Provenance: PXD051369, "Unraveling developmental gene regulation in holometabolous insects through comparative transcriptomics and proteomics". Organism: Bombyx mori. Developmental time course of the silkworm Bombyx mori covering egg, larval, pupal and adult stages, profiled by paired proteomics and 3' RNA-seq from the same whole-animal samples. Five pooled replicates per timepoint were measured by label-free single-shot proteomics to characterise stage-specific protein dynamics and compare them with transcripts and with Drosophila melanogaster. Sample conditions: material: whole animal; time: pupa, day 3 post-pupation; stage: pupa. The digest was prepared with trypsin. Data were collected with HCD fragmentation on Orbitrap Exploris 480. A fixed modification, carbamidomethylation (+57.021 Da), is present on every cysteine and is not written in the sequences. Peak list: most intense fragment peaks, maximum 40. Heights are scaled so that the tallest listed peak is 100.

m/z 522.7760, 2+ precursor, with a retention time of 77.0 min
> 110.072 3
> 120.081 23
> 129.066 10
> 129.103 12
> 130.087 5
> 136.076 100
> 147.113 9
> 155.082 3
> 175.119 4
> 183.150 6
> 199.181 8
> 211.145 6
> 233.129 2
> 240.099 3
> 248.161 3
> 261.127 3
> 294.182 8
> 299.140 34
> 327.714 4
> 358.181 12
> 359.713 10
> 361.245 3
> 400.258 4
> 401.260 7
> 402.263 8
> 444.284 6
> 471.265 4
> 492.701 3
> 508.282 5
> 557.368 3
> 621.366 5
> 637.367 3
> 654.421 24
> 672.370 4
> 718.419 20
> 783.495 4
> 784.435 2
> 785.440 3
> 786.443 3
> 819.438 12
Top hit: YYPLM(ox)LTK
Confidence: high, 99%
PTMs: oxidation on M5
Molecular formula: C50H77N9O13S
Calculated monoisotopic mass: 1043.5362 Da
Intensity explained: 70%
Backbone bonds with an ion: 6 of 7
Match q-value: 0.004
Measured neutral mass: 1043.537 Da
Cleavage: one end was not made by the enzyme
Stretches of unproven order: none
Peak identities: 136.076 -> immonium Y | 299.140 -> a2 | 654.421 -> y6-CH4SO | 718.419 -> y6 | 358.181 -> internal PLM(ox) | 129.103 -> y1-H2O | 359.713 -> y6++ | 147.113 -> y1 | 183.150 -> internal PL-CO | 444.284 -> y4-CH4SO | 211.145 -> internal PL | 130.087 -> y1-NH3 | 621.366 -> y5 | 508.282 -> y4 | 327.714 -> y6-CH4SO++ | 471.265 -> internal PLM(ox)L | 557.368 -> y5-CH4SO | 261.127 -> internal LM(ox) | 248.161 -> y2 | 361.245 -> y3